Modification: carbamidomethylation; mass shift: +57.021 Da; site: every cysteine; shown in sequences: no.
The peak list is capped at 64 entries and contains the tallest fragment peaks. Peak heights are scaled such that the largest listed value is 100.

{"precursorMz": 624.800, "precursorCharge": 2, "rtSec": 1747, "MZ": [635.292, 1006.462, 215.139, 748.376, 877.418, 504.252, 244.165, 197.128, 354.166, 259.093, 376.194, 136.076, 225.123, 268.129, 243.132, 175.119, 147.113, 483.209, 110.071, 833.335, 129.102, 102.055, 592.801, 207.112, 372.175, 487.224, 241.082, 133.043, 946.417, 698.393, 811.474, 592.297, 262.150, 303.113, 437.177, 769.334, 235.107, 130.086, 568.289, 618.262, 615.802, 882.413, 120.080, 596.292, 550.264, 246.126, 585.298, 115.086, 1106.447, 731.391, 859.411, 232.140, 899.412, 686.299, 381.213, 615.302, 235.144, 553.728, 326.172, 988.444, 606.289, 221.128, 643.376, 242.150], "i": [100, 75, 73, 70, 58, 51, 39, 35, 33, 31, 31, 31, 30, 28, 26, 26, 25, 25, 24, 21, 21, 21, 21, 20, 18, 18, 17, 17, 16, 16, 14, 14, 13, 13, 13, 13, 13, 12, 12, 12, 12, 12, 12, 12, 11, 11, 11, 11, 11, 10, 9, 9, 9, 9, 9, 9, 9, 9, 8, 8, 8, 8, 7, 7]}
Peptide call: ELEELMQNSR
Confidence: confident, 99%
Modifications: none
Calculated monoisotopic mass: 1247.5816 Da
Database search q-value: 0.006
Neutral mass: 1247.585 Da
Order not fixed by the main ion series: E1-L2
Marked peaks: y5 = 635.292 | y8 = 1006.462 | a2 = 215.139 | y6 = 748.376 | y7 = 877.418 | y4 = 504.252 | b3-H2O = 354.166 | int EE = 259.093 | y3 = 376.194 | b2-H2O = 225.123 | b2 = 243.132 | y1 = 175.119 | b4-H2O = 483.209 | a1 = 102.055 | b3 = 372.175 | y4-NH3 = 487.224 | int EE-H2O = 241.082 | y2 = 262.150 | y5-NH3 = 618.262 | b5-H2O = 596.292 | y7-H2O = 859.411 | y8-H2O = 988.444

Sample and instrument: Conditions of this sample: run type: standard; material: synthetic tryptic peptide pool. Fragmentation was carried out by HCD, with Orbitrap Fusion ETD as the instrument. Sample: chemically synthesised peptides.